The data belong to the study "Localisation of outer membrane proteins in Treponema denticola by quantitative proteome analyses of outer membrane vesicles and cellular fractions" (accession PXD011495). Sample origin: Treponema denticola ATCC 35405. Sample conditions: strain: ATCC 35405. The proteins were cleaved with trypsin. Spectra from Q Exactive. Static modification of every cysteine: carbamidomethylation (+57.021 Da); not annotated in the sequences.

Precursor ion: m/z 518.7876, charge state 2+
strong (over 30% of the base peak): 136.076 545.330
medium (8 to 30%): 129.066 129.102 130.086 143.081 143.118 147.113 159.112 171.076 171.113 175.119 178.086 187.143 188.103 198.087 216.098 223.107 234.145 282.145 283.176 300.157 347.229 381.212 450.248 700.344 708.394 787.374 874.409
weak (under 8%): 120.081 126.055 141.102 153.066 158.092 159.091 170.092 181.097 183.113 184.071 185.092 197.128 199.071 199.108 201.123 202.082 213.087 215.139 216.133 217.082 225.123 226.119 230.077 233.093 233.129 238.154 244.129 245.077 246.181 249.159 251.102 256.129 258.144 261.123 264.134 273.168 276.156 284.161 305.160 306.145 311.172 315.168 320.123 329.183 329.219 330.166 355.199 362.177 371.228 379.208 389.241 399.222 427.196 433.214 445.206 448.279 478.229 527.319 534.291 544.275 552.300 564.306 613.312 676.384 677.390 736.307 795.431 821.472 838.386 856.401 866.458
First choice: NTIYPTTVK
Match confidence: 0.99
Intensity explained: 42%
Backbone bonds with an ion: 7 of 8
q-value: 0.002
Protein's organism: Treponema denticola
Residues the ladder does not order: N1-T2
Peak identities: y1-H2O (129.102) | y1-NH3 (130.086) | immonium Y (136.076) | y1 (147.113) | a2 (188.103) | b2-H2O (198.087) | b2-NH3 (199.071) | b2 (216.098) | y2 (246.181) | y5++ (273.168) | internal PTT-H2O (282.145) | internal PTT (300.157) | b3-H2O (311.172) | b3 (329.183) | y3-H2O (329.219) | y3 (347.229) | internal PTTV (399.222) | y4 (448.279) | y5-H2O (527.319) | y5 (545.330) | y6 (708.394) | y7 (821.472)
Likely co-fragmented peptide: YSSSYAGFR [z=2] - y1 (175.119) | b2 (251.102) | y3 (379.208) | y4 (450.248) | y5 (613.312) | y6 (700.344) | y7 (787.374) | y8 (874.409)